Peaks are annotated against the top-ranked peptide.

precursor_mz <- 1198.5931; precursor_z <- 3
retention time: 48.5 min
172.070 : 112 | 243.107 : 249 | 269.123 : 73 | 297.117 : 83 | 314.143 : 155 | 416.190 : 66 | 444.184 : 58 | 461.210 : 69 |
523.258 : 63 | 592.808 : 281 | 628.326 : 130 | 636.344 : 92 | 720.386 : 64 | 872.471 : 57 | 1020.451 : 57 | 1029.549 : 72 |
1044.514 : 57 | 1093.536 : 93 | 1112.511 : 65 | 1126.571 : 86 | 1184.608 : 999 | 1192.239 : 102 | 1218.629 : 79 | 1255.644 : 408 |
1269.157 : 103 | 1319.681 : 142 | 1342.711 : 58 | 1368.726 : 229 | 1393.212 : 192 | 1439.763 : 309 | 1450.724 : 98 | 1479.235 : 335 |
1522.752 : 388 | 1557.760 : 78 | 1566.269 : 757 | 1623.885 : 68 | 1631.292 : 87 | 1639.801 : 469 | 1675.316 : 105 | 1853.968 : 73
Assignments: none made
Call: unassigned
Measured neutral mass: 3592.757 Da
A peptide near this m/z would explain some peaks: GNAAFSSGDFTTAINHFTEAIALAPTNHVLFSNR/3 at m/z 1197.92, with b2 172.07, b3 243.11, b4 314.14, y4 523.26, y5 636.34, y7 872.47

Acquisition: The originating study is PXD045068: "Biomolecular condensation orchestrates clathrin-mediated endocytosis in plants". The specimen is from Arabidopsis thaliana. Proteolytic enzyme: trypsin. The mass spectrometer was Q Exactive.